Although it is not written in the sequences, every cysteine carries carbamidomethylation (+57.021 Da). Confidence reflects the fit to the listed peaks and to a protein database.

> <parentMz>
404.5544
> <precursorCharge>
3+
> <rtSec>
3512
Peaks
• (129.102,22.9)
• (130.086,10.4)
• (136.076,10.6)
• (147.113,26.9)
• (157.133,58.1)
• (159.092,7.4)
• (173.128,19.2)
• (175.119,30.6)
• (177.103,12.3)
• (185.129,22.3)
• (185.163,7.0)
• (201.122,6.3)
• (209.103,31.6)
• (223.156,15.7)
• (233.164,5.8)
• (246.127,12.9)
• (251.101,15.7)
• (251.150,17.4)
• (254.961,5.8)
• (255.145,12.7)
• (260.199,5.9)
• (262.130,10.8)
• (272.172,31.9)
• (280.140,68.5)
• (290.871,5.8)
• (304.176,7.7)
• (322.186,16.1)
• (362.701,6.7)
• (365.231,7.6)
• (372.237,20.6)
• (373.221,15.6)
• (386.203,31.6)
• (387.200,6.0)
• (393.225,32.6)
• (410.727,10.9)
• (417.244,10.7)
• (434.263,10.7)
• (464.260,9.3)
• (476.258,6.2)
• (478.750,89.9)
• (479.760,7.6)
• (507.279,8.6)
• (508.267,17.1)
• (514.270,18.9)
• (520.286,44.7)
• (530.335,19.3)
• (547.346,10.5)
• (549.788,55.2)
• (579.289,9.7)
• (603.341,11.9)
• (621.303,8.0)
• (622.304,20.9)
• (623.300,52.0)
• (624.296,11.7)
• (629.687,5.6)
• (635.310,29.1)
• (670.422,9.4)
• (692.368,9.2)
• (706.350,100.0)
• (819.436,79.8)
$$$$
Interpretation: IAAHLADFTPR (confidence 0.99)
Mods: none; Elemental formula: C55H86N16O15; Calculated mass: 1210.6459 Da; Share of listed intensity explained: 61%; Cleavages seen: 10 of 10; Neutral mass: 1210.641 Da
Fragment annotation: 706.350: y6 | 478.750: y8++ | 819.436: y7 | 280.140: internal AAH | 157.133: a2 | 549.788: y10++ | 520.286: y4 | 393.225: b4 | 272.172: y2 | 209.103: internal AH | 175.119: y1 | 635.310: y5 | 185.129: b2 | 514.270: y9++ | 251.150: internal HL | 322.186: internal AHL | 223.156: internal HL-CO | 373.221: y3 | 255.145: y2-NH3 | 692.368: b7 | 365.231: a4

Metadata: The sample originates from Cricetulus griseus. The study asks how lowering culture temperature changes the proteome of a monoclonal antibody-producing CHO-K1 cell line. Shake-flask cultures were grown at 37 °C, and after 48 h some flasks were shifted to 31 °C while the others stayed at 37 °C. Cells were sampled for label-free LC-MS/MS proteomics. Sample details: strain: CHO-K1 (monoclonal antibody producing); material: cells; medium: SFM-II; treatment: 37 °C (no shift). Digested with trypsin. Instrument: Orbitrap Eclipse; fragmentation: HCD.